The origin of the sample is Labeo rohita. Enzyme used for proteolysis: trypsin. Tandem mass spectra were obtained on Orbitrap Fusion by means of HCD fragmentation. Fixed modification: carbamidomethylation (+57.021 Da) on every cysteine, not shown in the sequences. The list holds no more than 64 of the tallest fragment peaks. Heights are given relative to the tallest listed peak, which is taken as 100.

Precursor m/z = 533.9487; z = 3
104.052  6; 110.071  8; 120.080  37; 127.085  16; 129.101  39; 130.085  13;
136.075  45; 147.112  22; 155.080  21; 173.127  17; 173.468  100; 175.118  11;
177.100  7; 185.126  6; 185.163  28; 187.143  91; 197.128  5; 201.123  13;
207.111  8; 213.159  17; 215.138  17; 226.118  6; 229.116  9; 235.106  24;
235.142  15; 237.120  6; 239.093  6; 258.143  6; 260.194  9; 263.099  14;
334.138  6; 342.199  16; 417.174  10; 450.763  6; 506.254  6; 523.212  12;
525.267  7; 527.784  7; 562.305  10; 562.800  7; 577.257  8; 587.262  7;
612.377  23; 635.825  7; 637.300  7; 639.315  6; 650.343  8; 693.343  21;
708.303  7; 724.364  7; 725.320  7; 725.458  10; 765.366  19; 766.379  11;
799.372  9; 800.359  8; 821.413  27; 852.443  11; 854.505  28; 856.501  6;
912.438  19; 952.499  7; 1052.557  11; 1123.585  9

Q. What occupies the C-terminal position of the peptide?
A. K, lysine.

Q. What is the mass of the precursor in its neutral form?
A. Neutral mass = 3 × (m/z − 1.00728) = 1598.824 Da.

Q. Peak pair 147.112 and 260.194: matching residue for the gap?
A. The gap comes to 113.082. The residue that fits is leucine or isoleucine (L/I), residue mass 113.084.

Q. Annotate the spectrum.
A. 147.112 y1, 260.194 y2, 852.443 y7, 1052.557 y9, 1123.585 y10, 562.305 y10^2+, 635.825 y11^2+, 693.343 y12^2+, 215.138 b2, 129.101 y1-18, 130.085 y1-17, 197.128 b2-18, 187.143 a2, 334.138 internal-DFA, 120.080 imm(F)

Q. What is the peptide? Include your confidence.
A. TLDFATVDKDSFLK
Match probability: 99%

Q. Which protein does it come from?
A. UDP-glucuronosyltransferase 2A2 (H4Q32_005540, A0ABQ8N0Y1), residues 935 to 948; number of other genes with the same peptide: 1.